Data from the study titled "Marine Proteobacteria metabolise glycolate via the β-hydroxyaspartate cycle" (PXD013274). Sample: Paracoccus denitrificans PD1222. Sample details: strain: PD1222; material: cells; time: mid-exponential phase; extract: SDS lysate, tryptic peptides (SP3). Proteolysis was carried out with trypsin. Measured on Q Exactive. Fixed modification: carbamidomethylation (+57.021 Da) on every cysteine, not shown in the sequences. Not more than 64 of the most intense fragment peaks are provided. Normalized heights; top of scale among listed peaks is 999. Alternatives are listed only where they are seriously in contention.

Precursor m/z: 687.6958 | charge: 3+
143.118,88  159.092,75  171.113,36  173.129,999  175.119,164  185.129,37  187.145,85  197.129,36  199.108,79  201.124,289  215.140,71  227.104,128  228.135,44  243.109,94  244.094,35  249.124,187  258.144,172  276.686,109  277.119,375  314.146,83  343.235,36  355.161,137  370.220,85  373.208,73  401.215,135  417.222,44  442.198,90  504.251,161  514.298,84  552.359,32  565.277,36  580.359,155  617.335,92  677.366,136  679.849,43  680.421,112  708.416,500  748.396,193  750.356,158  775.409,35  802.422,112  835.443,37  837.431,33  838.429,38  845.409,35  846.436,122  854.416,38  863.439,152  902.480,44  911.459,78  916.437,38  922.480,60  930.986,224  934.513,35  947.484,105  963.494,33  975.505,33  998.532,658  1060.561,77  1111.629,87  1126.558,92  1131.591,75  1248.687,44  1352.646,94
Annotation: 175.119 -> y1 +R | 417.222 -> y4 +GGQ | 504.251 -> y5 +S | 617.335 -> y6 +L | 802.422 -> y8 +NA | 998.532 -> y10 +PV | 1111.629 -> y11 +L | 1248.687 -> y12 +H | 902.480 -> y17^2 | 930.986 -> y18^2 +G | 201.124 -> b2 +TV | 258.144 -> b3 +G | 837.431 -> y16-NH3^2 | 922.480 -> y18-NH3^2 | 173.129 -> a2 | 143.118 -> internal-GL-CO | 171.113 -> internal-GL | 185.129 -> internal-AL | 197.129 -> internal-PV | 243.109 -> internal-GGQ | 244.094 -> internal-QD
Interpretation: TVGLQDQAHLPVNALSGGQR
Posterior probability: 90%
Next best: none
Modifications: none; Mass error: -5.2 ppm; Bond coverage: 10 of 19; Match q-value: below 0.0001; Protein: ABC transporter related protein (Pden_3013, A1B6F2); Protein positions: 124-143
Probable second peptide in the scan: VRNPLQPEQSYAYLPER, charge 3, m/z 687.36; its peaks: 370.220 -> b3 | 401.215 -> y3 | 514.298 -> y4 | 580.359 -> b5 | 677.366 -> y5 | 708.416 -> b6 | 748.396 -> y6 | 911.459 -> y7 | 934.513 -> b8 | 1126.558 -> y9 | 1352.646 -> y11